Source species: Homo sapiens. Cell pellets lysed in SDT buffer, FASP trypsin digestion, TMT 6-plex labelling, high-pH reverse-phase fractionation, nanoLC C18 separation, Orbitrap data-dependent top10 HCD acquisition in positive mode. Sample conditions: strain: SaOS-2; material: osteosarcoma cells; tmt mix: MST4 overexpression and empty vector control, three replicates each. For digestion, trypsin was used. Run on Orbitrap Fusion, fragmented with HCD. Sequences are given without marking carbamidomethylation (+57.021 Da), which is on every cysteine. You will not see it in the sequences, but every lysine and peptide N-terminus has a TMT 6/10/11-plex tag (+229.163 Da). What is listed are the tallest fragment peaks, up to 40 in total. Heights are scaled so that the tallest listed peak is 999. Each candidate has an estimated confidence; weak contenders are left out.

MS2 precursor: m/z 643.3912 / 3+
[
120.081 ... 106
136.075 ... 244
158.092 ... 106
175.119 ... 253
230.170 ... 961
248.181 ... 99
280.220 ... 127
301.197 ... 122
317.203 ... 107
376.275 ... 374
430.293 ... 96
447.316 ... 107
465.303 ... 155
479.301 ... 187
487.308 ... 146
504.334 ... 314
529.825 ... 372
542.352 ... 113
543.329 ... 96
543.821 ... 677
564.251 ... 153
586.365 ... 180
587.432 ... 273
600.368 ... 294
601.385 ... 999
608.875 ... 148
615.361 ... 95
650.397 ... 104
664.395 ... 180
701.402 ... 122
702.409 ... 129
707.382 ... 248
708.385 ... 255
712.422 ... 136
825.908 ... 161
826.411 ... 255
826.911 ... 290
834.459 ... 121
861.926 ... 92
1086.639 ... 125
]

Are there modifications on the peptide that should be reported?
No.

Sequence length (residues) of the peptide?
The peptide is 11 residues long.

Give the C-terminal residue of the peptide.
K, lysine.

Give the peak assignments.
230.170 [intact tag] | 301.197 [y4++] | 376.275 [y1] | 430.293 [y2-NH3] | 447.316 [y2] | 479.301 [b4++] | 487.308 [y3-NH3] | 504.334 [y3] | 543.821 [b5++] | 587.432 [b1] | 600.368 [b6++] | 601.385 [y4] | 664.395 [b7++] | 712.422 [y5-NH3] | 1086.639 [b5]

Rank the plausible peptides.
KPLCELQPGAK
Probability correct: 99%
Runners-up: none